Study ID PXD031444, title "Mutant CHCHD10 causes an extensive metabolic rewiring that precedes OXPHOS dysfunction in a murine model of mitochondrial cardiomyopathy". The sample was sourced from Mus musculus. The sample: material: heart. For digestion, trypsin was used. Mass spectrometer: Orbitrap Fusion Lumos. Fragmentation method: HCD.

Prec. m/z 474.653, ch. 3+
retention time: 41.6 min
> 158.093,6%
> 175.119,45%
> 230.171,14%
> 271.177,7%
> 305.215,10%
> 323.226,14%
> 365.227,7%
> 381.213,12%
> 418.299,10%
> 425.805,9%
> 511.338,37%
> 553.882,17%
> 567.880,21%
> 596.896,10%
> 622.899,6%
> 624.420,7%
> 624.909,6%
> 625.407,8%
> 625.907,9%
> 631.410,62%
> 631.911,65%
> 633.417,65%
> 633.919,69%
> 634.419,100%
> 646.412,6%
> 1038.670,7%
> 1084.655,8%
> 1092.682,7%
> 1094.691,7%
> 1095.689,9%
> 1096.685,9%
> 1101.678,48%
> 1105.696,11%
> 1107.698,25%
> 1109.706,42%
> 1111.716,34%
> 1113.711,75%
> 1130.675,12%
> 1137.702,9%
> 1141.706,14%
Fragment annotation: [(175.119, "y(1)+"), (418.299, "b(1)+"), (425.805, "b(2)++"), (511.338, "b(4)++"), (567.880, "b(5)++"), (624.420, "b(6)++"), (158.093, "y(1)-NH3+"), (271.177, "y(2)-NH3+"), (305.215, "cleaved tag")]
Rank 1: [TMTpro]-IK[TMTpro]NGILR
ID confidence: high, 99%
Also possible: -
Formula: C52[13C]14H118N14[15N]4O15; Monoisotopic mass: 1420.9375 Da; Matched intensity: 16%; Bonds covered: 5 of 6; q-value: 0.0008; Protein: Carnitine O-palmitoyltransferase 1, muscle isoform (Cpt1b, Q924X2); Protein positions: 46-52; Protein's organism: Mus musculus